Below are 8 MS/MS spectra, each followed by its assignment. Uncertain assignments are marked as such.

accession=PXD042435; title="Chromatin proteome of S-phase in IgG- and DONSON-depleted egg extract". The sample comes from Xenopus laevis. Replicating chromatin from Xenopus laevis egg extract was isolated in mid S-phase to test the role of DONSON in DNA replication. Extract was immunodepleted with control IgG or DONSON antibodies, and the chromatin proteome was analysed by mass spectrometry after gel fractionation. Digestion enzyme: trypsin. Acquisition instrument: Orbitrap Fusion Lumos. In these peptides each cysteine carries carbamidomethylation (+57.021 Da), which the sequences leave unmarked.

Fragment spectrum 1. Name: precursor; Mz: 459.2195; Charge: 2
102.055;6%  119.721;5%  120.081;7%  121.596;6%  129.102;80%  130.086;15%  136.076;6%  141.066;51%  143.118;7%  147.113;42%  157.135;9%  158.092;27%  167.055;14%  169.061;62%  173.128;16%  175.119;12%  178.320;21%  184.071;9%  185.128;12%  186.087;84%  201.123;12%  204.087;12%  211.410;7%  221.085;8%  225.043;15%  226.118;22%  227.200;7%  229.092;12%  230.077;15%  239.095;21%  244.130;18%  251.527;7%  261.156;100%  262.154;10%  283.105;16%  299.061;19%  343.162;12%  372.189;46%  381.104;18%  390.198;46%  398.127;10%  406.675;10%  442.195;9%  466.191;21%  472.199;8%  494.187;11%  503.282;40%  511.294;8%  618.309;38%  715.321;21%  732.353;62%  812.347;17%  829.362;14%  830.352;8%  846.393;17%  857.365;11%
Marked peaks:
ion	m/z
y(1)+	147.113
y(2)+	261.156
y(3)+	390.198
y(4)+	503.282
y(5)+	618.309
y(6)+	732.353
y(7)+	846.393
b(2)+	186.087
y(1)-H2O+	129.102
y(1)-NH3+	130.086
y(2)-NH3+	244.130
y(3)-H2O+	372.189
y(6)-NH3+	715.321
y(7)-NH3+	829.362
b(2)-NH3+	169.061
b(3)-NH3+	283.105
b(4)-NH3+	398.127
a(2)+	158.092
internal-NN	229.092
internal-ND	230.077
internal-NDL	343.162
imm. E	102.055
Peptide matches:
  ANNDLENK (prob. 99%)

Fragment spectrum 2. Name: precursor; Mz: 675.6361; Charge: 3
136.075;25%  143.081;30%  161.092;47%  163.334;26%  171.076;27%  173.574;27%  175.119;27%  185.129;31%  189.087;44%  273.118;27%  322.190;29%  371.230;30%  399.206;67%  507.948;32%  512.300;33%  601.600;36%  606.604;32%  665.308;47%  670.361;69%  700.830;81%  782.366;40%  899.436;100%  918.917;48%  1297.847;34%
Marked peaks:
ion	m/z
y(1)+	175.119
y(3)+	399.206
y(4)+	512.300
y(6)+	670.361
y(8)+	899.436
y(12)++	665.308
y(13)++	700.830
y(14)++	782.366
b(2)+	189.087
b(2)-H2O+	171.076
a(2)+	161.092
internal-AL	185.129
internal-TGN	273.118
imm. Y	136.075
Peptide matches:
  TSTGNYADDSLNDSALSHR with an M+1 precursor (prob. 90%)
  TSTGN(+0.98)YADDSLNDSALSHR (prob. 5%)
Either deamidation, or the instrument picked a heavier isotope.

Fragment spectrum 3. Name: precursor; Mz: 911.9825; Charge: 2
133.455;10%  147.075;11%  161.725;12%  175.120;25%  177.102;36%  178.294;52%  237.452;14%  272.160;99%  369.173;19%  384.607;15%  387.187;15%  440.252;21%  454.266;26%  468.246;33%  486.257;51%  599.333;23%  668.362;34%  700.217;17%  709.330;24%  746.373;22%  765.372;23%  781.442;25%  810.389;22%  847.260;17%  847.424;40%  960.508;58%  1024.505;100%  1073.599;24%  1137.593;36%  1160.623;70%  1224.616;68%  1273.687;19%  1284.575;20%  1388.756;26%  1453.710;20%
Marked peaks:
ion	m/z
y(1)+	175.120
y(7)+	709.330
y(8)+	810.389
y(10)+	1024.505
y(11)+	1137.593
y(12)+	1224.616
b(3)+	272.160
b(5)+	486.257
b(6)+	599.333
y(9)-CH4SO+	847.424
y(10)-CH4SO+	960.508
y(11)-CH4SO+	1073.599
y(12)-CH4SO+	1160.623
b(5)-H2O+	468.246
b(7)-H2O+	668.362
b(8)-H2O+	781.442
Peptide matches:
  TGIVDISILTTGM(+15.99)SATAR (prob. 85%)

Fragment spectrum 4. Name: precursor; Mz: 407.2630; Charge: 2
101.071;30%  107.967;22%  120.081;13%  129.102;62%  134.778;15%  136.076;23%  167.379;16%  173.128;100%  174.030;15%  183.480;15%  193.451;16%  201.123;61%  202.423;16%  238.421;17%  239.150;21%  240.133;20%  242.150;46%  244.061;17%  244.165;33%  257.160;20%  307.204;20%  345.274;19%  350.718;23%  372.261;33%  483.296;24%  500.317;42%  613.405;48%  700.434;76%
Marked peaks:
ion	m/z
y(3)+	372.261
y(5)+	500.317
y(6)+	613.405
y(6)++	307.204
y(7)+	700.434
y(7)++	350.718
b(2)+	201.123
y(1)-H2O+	129.102
y(5)-NH3+	483.296
y(5)-NH3++	242.150
a(2)+	173.128
Peptide matches:
  ISLGAPKK (prob. 50%)
  LSLQKPK (prob. 20%)
Different peptides fit this precursor.

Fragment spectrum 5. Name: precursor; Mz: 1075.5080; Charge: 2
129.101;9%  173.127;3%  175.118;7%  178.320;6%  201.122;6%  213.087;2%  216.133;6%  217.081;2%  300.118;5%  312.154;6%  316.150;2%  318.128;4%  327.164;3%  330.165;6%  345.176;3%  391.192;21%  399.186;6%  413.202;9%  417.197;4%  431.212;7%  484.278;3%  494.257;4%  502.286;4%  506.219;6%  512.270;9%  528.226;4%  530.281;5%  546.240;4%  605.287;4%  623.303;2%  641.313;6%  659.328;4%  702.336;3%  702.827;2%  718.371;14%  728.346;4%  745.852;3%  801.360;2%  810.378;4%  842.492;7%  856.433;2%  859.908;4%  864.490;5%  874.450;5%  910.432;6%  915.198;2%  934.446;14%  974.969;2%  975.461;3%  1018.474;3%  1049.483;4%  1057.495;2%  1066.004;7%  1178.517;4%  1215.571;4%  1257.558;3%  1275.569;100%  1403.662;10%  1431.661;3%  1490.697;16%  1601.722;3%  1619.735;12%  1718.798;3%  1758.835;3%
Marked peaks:
ion	m/z
y(1)+	175.118
y(3)+	391.192
y(4)+	506.219
y(5)+	605.287
y(6)+	718.371
y(8)+	934.446
y(9)+	1049.483
y(10)+	1178.517
y(11)+	1275.569
y(12)+	1403.662
y(12)++	702.336
y(13)+	1490.697
y(13)++	745.852
y(14)+	1619.735
y(14)++	810.378
y(15)+	1718.798
y(15)++	859.908
y(16)++	910.432
y(18)++	1018.474
b(2)+	201.122
b(3)+	330.165
b(4)+	431.212
b(5)+	530.281
b(6)+	659.328
b(8)+	874.450
b(11)+	1215.571
b(13)+	1431.661
b(16)+	1758.835
y(11)-H2O+	1257.558
y(14)-H2O+	1601.722
y(14)-H2O++	801.360
b(3)-H2O+	312.154
b(4)-H2O+	413.202
b(5)-H2O+	512.270
b(6)-H2O+	641.313
b(7)-H2O+	728.346
b(8)-H2O+	856.433
a(2)+	173.127
a(5)+	502.286
prec-H2O++	1066.004
internal-SK	216.133
internal-SE	217.081
internal-SET-H2O	300.118
internal-VES	316.150
internal-SET	318.128
internal-ESK-H2O	327.164
internal-ESK	345.176
internal-SETV	417.197
Peptide matches:
  LSETVESKPEDTDIVDSER with an M+1 precursor (prob. 99%)

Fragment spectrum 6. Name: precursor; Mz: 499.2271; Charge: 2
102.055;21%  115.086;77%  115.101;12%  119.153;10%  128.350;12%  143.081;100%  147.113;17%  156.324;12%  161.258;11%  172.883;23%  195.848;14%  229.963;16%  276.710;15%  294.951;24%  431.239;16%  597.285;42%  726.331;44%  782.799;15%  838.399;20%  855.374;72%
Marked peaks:
ion	m/z
y(1)+	147.113
y(5)+	597.285
y(6)+	726.331
y(7)+	855.374
b(2)+	143.081
a(2)+	115.086
imm. E	102.055
Peptide matches:
  AAEESSFEK (prob. 99%)

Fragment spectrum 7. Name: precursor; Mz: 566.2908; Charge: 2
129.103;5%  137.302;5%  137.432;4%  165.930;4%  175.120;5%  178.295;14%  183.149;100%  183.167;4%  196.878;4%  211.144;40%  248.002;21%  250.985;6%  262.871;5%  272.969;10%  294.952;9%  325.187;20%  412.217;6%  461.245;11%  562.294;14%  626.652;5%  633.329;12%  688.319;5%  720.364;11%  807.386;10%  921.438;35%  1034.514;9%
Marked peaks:
ion	m/z
y(1)+	175.120
y(5)+	461.245
y(6)+	562.294
y(7)+	633.329
y(8)+	720.364
y(9)+	807.386
y(10)+	921.438
y(11)+	1034.514
b(2)+	211.144
b(3)+	325.187
b(4)+	412.217
a(2)+	183.149
Peptide matches:
  PLNSSATGATGR (prob. 99%)

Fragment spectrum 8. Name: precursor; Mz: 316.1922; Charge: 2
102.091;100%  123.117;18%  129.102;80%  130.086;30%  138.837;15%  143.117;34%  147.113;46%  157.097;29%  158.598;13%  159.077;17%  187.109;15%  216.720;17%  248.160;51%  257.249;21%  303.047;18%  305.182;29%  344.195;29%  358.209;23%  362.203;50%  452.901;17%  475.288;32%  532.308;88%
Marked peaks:
ion	m/z
y(1)+	147.113
y(2)+	248.160
y(3)+	305.182
y(4)+	362.203
y(5)+	475.288
y(6)+	532.308
b(2)+	157.097
y(1)-NH3+	130.086
y(4)-H2O+	344.195
a(2)+	129.102
internal-GT	159.077
Peptide matches:
  VGLGGTK (prob. 99%)